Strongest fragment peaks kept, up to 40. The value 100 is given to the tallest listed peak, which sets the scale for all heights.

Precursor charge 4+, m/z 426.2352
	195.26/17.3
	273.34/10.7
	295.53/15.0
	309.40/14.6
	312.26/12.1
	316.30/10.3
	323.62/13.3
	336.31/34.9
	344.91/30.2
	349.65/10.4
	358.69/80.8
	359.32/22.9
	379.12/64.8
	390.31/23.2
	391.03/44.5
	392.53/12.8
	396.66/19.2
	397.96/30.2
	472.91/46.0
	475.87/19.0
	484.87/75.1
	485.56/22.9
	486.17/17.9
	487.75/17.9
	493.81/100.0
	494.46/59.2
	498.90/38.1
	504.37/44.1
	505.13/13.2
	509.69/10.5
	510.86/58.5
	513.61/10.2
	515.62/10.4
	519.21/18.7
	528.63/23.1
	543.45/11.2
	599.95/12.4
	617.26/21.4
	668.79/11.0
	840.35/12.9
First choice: TAHGHLVPDRIDKDK
How sure: confident
Runners-up: n/a
Modifications: none
Molecular formula: C73H120N24O23
Calculated mass: 1700.8958 Da
Precursor mass error: +9.3 ppm
Intensity explained: 32%
Protein: Ryanodine receptor 2 (Ryr2, E9Q401)
Protein positions: 1349-1363
Measured neutral mass: 1700.912 Da
Residues whose order the peaks leave open: T1-A2, H3-G4, P8-D12, K13-K15
Assignments: y8++ at 493.81 | b7++ at 358.69 | y13+++ at 510.86 | b5+ at 504.37 | y3+ at 390.31 | b6+ at 617.26 | b6++ at 309.40 | y11++ at 668.79

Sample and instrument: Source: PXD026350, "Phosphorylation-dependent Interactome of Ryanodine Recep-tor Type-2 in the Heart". This one is from Mus musculus. Recorded for this sample: material: heart ventricle lysate. The enzyme used for digestion was trypsin. The instrument in this experiment was LTQ Orbitrap Discovery; ions were fragmented by CID. Fragment tolerance: 0.5 m/z.